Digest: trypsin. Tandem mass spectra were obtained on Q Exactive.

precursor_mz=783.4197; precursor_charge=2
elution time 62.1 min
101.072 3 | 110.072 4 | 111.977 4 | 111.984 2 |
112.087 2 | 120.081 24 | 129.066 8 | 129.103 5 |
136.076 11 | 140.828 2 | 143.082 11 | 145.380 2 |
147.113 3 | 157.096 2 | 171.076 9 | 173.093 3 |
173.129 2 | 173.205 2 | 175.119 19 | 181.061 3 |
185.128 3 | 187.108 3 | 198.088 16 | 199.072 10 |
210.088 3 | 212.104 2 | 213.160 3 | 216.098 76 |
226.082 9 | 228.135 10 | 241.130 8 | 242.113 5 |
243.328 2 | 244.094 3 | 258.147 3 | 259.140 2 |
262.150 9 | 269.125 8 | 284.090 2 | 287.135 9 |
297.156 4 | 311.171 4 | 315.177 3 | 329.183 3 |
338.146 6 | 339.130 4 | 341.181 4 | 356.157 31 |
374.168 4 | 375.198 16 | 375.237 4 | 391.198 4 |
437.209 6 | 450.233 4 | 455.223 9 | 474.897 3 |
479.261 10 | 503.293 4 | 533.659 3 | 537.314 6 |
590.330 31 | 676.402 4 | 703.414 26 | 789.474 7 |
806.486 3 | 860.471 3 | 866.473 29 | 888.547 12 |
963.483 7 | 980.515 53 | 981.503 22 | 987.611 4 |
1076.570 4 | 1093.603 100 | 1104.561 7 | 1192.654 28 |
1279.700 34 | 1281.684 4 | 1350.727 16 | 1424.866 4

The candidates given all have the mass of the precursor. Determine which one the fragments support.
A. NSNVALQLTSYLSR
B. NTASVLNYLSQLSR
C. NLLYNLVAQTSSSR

Answer: B

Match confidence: 0.99
Marked peaks:
y1	175.12
y2	262.15
y3	375.24
y4	503.29
y5	590.33
y6	703.41
y7	866.47
y8	980.52
y9	1093.60
y11	1279.70
y12	1350.73
b2	216.10
b3	287.14
b4	374.17
y8-NH3	963.48
y9-NH3	1076.57
b2-H2O	198.09
b2-NH3	199.07
b3-H2O	269.13
b4-H2O	356.16
b5-H2O	455.22
a3	259.14
internal-TA	173.09
internal-SV	187.11
internal-VL	213.16
internal-LN	228.14
internal-ASV	258.15
internal-LSQ-H2O	311.17
internal-LSQ	329.18
internal-LNY	391.20
imm Q	101.07
imm R-NH3	112.09
imm Y	136.08